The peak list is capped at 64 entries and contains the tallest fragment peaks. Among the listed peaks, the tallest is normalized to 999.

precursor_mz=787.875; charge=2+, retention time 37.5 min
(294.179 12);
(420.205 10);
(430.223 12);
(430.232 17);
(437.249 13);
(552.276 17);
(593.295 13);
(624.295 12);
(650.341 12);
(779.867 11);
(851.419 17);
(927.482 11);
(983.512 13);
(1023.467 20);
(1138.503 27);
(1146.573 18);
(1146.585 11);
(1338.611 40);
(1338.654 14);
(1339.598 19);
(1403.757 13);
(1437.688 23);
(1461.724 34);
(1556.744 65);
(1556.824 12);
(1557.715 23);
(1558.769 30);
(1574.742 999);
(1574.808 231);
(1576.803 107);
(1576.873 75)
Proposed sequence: HVSLDGN[Deamidated]NLGFMGGR, strong, 85%
Molecular formula: C66H103N21O22S | Monoisotopic mass: 1573.7307 Da | Share of listed intensity explained: 61% | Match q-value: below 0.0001 | Species: Chryseobacterium nematophagum | Precursor neutral mass: 1573.735 Da | Order taken from the database: S3-L4, G6-N7, N8-L9, G10-F11, M12-R15
Peak labels:
420.205,y4
624.295,y6
851.419,y8
1023.467,y10
1138.503,y11
1338.611,y13
1437.688,y14
437.249,b4
552.276,b5
1574.742,prec

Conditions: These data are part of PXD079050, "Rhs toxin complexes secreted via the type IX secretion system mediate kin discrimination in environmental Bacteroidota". This one is from Chryseobacterium nematophagum. Sample conditions: material: culture supernatant (secreted proteins); genotype: wild type; time: overnight culture; extract: TCA precipitation. Cleavage enzyme: trypsin. Spectrometer: timsTOF HT.